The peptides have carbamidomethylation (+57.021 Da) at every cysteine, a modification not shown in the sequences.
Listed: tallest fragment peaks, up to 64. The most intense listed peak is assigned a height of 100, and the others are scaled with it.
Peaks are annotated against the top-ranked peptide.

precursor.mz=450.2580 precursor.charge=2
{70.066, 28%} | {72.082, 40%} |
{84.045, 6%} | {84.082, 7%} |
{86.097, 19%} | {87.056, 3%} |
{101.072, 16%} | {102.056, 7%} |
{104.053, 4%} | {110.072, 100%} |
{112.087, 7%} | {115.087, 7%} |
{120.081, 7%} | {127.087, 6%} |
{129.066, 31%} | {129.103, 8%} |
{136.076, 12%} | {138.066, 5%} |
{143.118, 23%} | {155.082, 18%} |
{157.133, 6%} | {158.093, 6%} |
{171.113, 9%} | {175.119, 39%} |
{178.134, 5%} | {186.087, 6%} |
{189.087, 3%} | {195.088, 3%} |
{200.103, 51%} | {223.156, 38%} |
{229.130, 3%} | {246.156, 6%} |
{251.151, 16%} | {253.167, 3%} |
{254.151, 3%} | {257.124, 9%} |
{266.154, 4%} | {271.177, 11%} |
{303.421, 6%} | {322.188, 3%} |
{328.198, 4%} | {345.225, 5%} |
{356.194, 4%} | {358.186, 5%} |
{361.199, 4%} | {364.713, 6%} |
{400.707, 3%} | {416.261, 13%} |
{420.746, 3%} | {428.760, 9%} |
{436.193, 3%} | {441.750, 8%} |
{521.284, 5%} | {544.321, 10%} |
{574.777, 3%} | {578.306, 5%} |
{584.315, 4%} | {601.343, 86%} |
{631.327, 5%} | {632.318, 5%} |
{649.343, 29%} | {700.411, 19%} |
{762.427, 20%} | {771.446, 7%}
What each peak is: 72.08: immonium V, 84.05: immonium Q-NH3, 101.07: a2, 112.09: immonium R-NH3, 129.07: b2, 143.12: internal AV-CO, 158.09: y1-NH3, 171.11: internal AV, 175.12: y1, 186.09: internal GQ, 200.10: b3, 229.13: y2-NH3, 246.16: y2, 257.12: internal GQA, 328.20: y3-NH3, 345.23: y3, 356.19: b5, 416.26: y4, 544.32: y5, 584.32: y6-NH3, 601.34: y6, 700.41: y7, 771.45: y8
Best match: GAAVGQAVAR (99%)
Modified residues: none
Precursor mass error: +3.3 ppm
Bonds covered: 8 of 9
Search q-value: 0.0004
Source protein: Arginine--tRNA ligase (argS, A0A0S4KY99)
Protein positions: 147-156
Protein's organism: Candidatus Nitrospira
Probably mixed in: HIQQAFR/2 at m/z 450.25, with 251.15: b2, 322.19: y2, 521.28: y4, 578.31: b5, 649.34: y5, 762.43: y6

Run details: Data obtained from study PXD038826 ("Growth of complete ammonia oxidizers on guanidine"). This one is from Candidatus Nitrospira inopinata. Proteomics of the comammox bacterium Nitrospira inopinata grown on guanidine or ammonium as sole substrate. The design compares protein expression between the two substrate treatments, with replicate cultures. Proteolysis: trypsin. Spectra from Q Exactive HF, fragmentation method HCD.